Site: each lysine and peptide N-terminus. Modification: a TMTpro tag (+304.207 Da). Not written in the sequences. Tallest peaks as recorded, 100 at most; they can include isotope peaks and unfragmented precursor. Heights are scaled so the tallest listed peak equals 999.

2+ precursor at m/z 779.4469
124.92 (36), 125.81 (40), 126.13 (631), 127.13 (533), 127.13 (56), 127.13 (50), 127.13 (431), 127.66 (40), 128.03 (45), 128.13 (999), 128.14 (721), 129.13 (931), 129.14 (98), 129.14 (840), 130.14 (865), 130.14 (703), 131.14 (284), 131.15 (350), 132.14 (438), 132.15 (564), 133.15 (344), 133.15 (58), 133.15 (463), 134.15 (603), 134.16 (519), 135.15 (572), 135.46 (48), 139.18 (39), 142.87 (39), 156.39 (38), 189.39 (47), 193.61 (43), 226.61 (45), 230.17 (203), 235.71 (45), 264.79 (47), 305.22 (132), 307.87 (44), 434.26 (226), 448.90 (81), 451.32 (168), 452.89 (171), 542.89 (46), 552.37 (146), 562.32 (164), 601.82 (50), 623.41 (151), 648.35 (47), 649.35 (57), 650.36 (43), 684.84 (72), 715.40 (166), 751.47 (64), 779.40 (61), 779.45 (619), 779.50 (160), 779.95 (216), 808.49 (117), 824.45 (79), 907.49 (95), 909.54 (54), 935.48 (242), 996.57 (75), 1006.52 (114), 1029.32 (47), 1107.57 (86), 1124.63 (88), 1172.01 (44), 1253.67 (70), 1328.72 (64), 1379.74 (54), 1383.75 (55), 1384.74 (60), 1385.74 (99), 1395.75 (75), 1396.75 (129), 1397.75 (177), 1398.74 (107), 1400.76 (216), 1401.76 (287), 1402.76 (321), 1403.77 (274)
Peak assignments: 451.32 is y_1 +K, 552.37 is y_2 +T, 623.41 is y_3 +A, 751.47 is y_4 +Q, 808.49 is y_5 +G, 909.54 is y_6 +T, 996.57 is y_7 +S, 1124.63 is y_8 +Q, 434.26 is b_1 +E, 562.32 is b_2 +Q, 649.35 is b_3 +S, 935.48 is b_6 +TGQ, 1006.52 is b_7 +A, 1107.57 is b_8 +T, 907.49 is a_6, 779.45 is p++, 305.22 is intact tag, 126.13 is tag reporter, 127.13 is tag reporter, 127.13 is tag reporter, 127.13 is tag reporter, 127.13 is tag reporter, 128.13 is tag reporter, 128.14 is tag reporter, 129.13 is tag reporter, 129.14 is tag reporter, 129.14 is tag reporter, 130.14 is tag reporter, 130.14 is tag reporter, 131.14 is tag reporter, 131.15 is tag reporter, 132.14 is tag reporter, 132.15 is tag reporter, 133.15 is tag reporter, 133.15 is tag reporter, 133.15 is tag reporter, 134.15 is tag reporter, 134.16 is tag reporter, 135.15 is tag reporter, 650.36 is b_3 isotope, 779.95 is p++ isotope
Top hit: EQSTGQATK
Match probability: 99%
Formula: C53[13C]14H114N14[15N]4O23
Calculated monoisotopic mass: 1556.8655 Da
Precursor mass error: +8.8 ppm
Cleavages seen: 8 of 8
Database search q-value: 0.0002
Protein match: Copine-6 (Cpne6, Q9Z140)
Species: Mus musculus
Measured neutral mass: 1556.879 Da

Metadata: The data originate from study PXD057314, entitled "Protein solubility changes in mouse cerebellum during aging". Derived from Mus musculus. Enzyme used for proteolysis: trypsin. The fragmentation method was HCD, and the measurements were made on Orbitrap Exploris 480.